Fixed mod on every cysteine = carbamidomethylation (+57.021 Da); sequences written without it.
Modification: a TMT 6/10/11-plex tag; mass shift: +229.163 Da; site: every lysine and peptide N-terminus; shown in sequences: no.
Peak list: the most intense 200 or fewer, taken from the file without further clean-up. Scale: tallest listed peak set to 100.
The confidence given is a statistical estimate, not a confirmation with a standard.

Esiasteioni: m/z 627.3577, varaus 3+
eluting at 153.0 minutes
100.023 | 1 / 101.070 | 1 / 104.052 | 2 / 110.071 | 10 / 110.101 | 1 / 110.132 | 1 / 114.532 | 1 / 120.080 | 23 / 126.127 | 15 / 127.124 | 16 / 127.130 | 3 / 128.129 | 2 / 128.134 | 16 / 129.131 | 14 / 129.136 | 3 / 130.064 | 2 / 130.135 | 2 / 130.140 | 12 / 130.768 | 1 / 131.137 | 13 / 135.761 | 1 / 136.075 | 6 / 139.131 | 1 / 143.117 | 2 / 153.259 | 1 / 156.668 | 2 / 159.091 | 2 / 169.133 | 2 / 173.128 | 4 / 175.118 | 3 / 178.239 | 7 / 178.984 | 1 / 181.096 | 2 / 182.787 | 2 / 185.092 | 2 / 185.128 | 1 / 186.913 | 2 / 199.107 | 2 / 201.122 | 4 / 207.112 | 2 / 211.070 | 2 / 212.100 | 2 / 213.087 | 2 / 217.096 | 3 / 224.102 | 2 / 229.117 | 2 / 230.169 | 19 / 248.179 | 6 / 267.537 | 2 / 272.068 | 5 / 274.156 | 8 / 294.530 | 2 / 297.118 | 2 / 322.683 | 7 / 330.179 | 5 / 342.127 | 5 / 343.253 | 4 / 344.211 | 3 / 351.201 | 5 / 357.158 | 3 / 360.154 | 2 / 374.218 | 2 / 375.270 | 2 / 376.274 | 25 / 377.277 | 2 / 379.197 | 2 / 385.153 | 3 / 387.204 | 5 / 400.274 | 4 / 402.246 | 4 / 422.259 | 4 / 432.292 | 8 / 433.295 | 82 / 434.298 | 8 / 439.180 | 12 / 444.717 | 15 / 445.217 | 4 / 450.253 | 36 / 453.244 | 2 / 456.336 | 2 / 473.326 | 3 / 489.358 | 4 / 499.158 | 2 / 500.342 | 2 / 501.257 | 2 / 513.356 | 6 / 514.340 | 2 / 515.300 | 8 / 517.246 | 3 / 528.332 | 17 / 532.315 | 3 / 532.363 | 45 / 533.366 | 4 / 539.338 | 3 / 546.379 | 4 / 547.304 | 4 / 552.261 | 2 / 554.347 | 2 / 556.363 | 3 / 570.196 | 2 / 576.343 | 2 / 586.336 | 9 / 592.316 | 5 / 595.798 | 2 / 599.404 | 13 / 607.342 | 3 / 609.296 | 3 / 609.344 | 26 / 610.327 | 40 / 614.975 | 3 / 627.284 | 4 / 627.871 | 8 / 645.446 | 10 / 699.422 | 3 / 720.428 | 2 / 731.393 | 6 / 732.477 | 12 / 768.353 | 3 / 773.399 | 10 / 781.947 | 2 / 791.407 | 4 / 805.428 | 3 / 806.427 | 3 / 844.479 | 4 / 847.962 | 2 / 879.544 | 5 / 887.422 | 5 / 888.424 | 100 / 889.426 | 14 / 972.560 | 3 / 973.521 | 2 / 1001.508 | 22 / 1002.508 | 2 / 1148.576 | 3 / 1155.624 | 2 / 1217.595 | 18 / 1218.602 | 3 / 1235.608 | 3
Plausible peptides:
1) GYPPEDIFSLVGK, probability 99%
PTMs: only the fixed ones | Calculated monoisotopic mass: 1879.0497 Da | Share of listed intensity explained: 59% | Cleavages seen: 10 of 12 | Neutral mass: 1879.051 Da
Fragment matches: 120.080 imm. F, 126.127 reporter, 127.124 reporter, 127.130 reporter, 128.129 reporter, 128.134 reporter, 129.131 reporter, 129.136 reporter, 130.135 reporter, 130.140 reporter, 131.137 reporter, 136.075 imm. Y, 173.128 SL-CO internal, 201.122 SL internal, 229.117 DI internal, 230.169 intact tag, 342.127 PED internal, 376.274 y1, 377.277 y1 13C, 422.259 a2, 433.295 y2, 434.298 y2 13C, 439.180 PPED internal, 450.253 b2, 532.363 y3, 533.366 y3 13C, 547.304 b3, 552.261 PPEDI internal, 645.446 y4, 732.477 y5, 773.399 b5, 879.544 y6, 888.424 b6, 889.426 b6 13C, 1001.508 b7, 1002.508 b7 13C, 1148.576 b8, 1217.595 b9-H2O, 1218.602 b9-H2O 13C, 1235.608 b9

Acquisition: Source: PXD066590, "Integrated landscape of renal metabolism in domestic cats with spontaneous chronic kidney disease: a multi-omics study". The sample was obtained from Felis catus. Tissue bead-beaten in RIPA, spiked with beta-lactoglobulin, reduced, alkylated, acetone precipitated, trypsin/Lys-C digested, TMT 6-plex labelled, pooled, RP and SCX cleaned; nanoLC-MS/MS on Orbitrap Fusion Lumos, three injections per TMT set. Sample conditions: material: kidney cortex. The enzyme used for digestion was trypsin. Instrument = Orbitrap Fusion Lumos.